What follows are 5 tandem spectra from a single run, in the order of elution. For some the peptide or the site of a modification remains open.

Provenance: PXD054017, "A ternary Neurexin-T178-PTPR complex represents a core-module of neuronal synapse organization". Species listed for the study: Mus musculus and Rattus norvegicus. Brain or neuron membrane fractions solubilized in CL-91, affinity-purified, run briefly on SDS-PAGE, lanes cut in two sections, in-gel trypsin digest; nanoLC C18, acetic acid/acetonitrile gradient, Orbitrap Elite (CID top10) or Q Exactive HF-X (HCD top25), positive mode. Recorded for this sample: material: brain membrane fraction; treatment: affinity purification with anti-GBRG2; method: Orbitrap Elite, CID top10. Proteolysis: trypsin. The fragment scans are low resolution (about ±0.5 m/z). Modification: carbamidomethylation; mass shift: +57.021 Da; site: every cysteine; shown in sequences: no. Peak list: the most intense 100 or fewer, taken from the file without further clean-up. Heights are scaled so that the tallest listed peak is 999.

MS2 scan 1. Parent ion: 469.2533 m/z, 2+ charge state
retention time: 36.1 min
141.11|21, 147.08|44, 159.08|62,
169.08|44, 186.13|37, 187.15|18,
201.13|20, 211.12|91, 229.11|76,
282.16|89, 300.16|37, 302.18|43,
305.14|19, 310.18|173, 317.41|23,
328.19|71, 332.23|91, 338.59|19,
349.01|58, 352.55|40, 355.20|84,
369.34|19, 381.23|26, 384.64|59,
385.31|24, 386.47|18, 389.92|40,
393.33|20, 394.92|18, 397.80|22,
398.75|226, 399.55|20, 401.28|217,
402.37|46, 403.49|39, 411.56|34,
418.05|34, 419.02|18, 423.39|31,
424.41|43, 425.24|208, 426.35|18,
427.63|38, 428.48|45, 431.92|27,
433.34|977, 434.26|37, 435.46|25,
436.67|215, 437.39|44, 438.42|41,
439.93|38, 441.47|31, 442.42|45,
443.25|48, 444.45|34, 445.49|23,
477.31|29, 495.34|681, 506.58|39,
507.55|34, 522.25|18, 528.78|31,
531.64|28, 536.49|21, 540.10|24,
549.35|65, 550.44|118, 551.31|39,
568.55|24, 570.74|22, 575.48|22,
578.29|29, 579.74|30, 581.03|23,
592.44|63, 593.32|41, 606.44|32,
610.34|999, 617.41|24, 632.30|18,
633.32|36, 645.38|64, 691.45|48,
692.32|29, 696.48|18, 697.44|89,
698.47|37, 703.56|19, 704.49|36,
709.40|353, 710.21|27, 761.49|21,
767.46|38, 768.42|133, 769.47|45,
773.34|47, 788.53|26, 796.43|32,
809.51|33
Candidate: no confident match

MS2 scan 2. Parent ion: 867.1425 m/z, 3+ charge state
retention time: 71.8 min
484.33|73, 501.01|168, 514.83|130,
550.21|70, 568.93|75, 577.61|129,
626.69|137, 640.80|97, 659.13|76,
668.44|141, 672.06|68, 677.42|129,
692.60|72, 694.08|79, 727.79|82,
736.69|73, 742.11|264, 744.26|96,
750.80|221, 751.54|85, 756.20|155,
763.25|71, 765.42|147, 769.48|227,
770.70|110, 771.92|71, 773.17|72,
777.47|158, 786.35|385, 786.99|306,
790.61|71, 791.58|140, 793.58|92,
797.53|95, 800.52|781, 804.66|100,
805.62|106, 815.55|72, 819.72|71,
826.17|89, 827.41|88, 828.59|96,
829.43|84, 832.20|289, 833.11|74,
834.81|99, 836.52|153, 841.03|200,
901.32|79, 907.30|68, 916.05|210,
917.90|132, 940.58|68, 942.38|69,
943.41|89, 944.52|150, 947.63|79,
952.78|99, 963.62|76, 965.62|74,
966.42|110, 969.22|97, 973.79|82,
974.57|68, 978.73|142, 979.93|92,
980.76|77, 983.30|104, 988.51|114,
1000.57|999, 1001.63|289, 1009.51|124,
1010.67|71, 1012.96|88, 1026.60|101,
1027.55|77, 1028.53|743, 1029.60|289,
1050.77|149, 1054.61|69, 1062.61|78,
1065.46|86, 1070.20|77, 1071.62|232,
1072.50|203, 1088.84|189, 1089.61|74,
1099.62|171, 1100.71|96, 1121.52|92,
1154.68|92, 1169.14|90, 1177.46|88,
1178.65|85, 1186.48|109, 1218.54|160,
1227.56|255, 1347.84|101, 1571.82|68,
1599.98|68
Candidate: VETGILRPGMVVTFAPVNIT[Formyl]TEVK, likely, 65%; or VETGILRPGMVVTFAPVNITT[Formyl]EVK, long shot, 15%; or another sequence or form, long shot, 20%
The site of the modification is ambiguous.
Peaks accounted for, assuming the first: 1028.53 is y9+ | 786.35 is b15++ | 1029.60 is y9+ isotope | 742.11 is b14-H2O++ | 769.48 is b7+ | 750.80 is b14++ | 916.05 is y17++ | 1099.62 is y10+ | 1050.77 is y19++ | 514.83 is y9++ | 677.42 is b13++ | 577.61 is b11++ | 1186.48 is y22++ | 1347.84 is y12+ | 1100.71 is y10+ isotope | 826.17 is b16-H2O++ | 1062.61 is b20++ | 550.21 is y10++ | 1054.61 is b10+ | 1571.82 is b15+

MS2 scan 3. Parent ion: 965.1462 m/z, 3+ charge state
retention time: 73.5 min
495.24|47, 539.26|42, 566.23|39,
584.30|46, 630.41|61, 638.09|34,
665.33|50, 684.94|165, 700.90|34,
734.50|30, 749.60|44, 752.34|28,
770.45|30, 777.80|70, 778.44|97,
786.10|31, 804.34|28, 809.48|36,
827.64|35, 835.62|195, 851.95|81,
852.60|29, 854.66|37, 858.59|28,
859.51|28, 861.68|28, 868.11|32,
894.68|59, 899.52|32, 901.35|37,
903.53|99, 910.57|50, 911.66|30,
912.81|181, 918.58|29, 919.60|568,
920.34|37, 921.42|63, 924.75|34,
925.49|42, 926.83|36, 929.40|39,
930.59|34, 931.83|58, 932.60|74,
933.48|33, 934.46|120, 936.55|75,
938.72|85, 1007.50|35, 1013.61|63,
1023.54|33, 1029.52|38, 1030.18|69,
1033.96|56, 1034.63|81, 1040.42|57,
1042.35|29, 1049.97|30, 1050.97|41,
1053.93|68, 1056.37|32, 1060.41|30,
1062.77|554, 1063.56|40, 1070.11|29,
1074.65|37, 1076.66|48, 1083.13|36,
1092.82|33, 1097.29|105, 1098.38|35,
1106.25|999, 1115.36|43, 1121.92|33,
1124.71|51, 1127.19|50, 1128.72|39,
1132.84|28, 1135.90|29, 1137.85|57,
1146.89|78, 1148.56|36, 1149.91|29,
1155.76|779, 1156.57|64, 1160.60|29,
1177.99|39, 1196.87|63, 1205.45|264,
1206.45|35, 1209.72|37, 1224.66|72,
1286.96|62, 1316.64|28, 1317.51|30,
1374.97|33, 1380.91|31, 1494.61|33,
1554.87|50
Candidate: ASYYVVSGNDPAN[Deamidated]GEPSRAVLDALLEGK, very likely, 90%
Modified residues: deamidation on N13
Mass error: +0.9 ppm
Explained intensity: 51%
Residues the ladder does not order: A1-S2, G8-D10, P11-A12, G14-E15, P16-V20, L21-D22, A23-K28
Peaks accounted for: 1106.25 is y22++ | 1155.76 is y23++ | 919.60 is y18++ | 1062.77 is y21++ | 1205.45 is y24++ | 835.62 is y16++ | 912.81 is y26+++ | 684.94 is y13++ | 1097.29 is y22-H2O++ | 630.41 is y6+ | 1554.87 is y15+ | 584.30 is b5+ | 1056.37 is b10+ | 770.45 is b7+ | 858.59 is y8+

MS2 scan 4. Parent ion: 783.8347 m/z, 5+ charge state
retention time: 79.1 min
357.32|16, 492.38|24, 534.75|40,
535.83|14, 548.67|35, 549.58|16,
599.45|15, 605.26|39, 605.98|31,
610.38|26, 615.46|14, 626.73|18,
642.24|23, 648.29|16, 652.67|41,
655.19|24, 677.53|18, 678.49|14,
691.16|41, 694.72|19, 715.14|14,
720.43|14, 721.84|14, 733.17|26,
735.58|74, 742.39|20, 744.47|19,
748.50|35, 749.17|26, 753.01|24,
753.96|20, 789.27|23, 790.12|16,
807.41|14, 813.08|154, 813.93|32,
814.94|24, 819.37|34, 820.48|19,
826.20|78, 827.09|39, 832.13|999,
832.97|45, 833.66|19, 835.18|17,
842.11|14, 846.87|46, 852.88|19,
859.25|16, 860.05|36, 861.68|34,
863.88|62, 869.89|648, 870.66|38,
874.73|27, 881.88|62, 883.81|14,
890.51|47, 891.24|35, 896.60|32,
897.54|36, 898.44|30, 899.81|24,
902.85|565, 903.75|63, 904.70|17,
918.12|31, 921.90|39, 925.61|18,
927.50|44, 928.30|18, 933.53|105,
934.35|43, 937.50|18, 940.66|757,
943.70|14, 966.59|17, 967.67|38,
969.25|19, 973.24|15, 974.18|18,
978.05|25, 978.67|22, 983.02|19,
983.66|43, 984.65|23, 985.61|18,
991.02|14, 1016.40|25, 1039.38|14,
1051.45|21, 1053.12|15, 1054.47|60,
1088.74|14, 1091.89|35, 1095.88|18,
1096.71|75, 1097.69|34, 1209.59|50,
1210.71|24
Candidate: IDGVEQLNNILVIGMTN[Deamidated]RPDLIDEALLRPGRLEVK, toss-up, 50%; or IDGVEQLNNILVIGMTNRPDLIDEALLRPGRLEVK via the M+1 peak, long shot, 25%; or another sequence or form, long shot, 25%
Peaks accounted for, assuming the first: 832.13 is y22+++ | 940.66 is y25+++ | 869.89 is y23+++ or b8+ | 902.85 is y24+++ | 813.08 is y21+++ | 1096.71 is b10+ | 983.66 is b9+ | 967.67 is y17++ | 984.65 is b9+ isotope

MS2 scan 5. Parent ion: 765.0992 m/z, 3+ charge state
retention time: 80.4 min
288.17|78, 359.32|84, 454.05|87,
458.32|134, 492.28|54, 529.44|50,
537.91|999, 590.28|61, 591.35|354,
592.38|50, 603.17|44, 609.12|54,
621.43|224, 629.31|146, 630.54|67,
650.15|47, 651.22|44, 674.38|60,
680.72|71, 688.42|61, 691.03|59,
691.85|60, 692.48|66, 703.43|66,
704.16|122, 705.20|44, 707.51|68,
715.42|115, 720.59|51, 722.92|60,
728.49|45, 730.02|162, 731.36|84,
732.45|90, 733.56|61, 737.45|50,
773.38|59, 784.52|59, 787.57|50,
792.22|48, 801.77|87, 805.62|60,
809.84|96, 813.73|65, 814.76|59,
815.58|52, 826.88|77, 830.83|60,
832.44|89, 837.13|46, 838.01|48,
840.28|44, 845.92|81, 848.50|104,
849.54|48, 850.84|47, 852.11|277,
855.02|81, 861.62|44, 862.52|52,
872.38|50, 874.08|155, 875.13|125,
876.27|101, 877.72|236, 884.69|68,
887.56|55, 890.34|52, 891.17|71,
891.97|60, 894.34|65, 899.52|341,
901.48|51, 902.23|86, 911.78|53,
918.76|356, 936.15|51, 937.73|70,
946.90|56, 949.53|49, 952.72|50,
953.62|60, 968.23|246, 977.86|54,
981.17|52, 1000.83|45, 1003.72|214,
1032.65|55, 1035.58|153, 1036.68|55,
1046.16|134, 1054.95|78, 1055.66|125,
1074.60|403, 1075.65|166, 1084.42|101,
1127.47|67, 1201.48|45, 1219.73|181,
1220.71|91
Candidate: LAPPLVTLLS[Formyl]GEPEVQYVALR, likely, 80%; or another sequence or form, long shot, 20%
Peaks accounted for: 537.91 is y9++ | 1074.60 is y9+ | 918.76 is b17++ or b9+ | 591.35 is b6+ | 852.11 is y15++ | 968.23 is b18++ | 621.43 is y5+ | 1003.72 is b19++ | 1219.73 is b12+ | 1075.65 is y9+ isotope | 458.32 is y4+ | 1046.16 is y19-H2O++ | 848.50 is y7+ | 1220.71 is b12+ isotope | 732.45 is y6-NH3+ | 801.77 is y14++ | 359.32 is y3+ | 731.36 is y6-H2O+ | 288.17 is y2+ | 692.48 is b7+ | 688.42 is y12++ | 805.62 is b8+ | 492.28 is b5+ | 901.48 is y16++ | 787.57 is b8-H2O+ | 592.38 is b6+ isotope | 849.54 is y7+ isotope